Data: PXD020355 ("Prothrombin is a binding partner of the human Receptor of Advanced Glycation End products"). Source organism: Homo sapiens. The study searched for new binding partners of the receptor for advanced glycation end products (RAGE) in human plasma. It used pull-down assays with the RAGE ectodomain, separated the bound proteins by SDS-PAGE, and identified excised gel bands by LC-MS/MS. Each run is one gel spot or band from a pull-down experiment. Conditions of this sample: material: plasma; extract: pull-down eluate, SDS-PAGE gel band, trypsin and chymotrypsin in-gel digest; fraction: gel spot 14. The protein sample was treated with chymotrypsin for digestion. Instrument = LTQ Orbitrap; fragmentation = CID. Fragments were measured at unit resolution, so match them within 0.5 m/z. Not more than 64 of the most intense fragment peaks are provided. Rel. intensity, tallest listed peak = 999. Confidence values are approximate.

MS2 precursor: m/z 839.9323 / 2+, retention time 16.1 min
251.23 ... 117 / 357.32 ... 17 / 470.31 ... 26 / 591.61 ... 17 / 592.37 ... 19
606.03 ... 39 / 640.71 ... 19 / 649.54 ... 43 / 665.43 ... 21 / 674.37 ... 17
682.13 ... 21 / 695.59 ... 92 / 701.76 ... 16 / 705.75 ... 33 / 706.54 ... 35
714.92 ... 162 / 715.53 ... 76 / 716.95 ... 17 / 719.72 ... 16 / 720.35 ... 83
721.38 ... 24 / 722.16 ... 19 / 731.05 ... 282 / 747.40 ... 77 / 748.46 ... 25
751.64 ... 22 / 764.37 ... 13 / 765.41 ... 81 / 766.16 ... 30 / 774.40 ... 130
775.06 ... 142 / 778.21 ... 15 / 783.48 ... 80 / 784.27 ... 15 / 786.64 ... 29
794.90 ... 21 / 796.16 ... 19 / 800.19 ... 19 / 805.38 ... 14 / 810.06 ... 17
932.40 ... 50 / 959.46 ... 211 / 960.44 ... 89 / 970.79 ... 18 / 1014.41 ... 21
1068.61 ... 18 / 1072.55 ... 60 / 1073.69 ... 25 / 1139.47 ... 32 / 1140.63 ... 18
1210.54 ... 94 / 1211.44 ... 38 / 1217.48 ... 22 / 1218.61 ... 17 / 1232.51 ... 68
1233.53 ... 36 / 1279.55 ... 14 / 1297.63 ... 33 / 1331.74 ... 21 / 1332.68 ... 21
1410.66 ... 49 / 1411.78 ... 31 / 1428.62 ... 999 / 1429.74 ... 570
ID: IHPVC[Carbamidomethyl]LPDRETAASL, 0.99
Mods: carbamidomethylation on C5; Molecular formula: C72H119N21O23S; Monoisotopic mass: 1677.8508 Da; Mass error: -0.5 ppm; Backbone bonds with an ion: 10 of 14; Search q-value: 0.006; From protein: Prothrombin (F2, P00734); Location: 478-492; Protein's organism: Homo sapiens; Residues whose order the peaks leave open: P7-D8, R9-E10, T11-A12, S14-L15
Interpreted peaks: 747.40 y7, 959.46 y9, 1072.55 y10, 1232.51 y11, 1331.74 y12, 1428.62 y13, 714.92 y13++, 783.48 y14++, 251.23 b2, 720.35 b6, 932.40 b8, 1217.48 b10, 695.59 b12++, 731.05 b13++, 1410.66 y13-H2O, 765.41 b14-H2O++, 774.40 b14++ or y14-H2O++, 721.38 b6 isotope, 748.46 y7 isotope, 960.44 y9 isotope, 1073.69 y10 isotope, 1218.61 b10 isotope, 1233.53 y11 isotope, 1332.68 y12 isotope, 1411.78 y13-H2O isotope, 1429.74 y13 isotope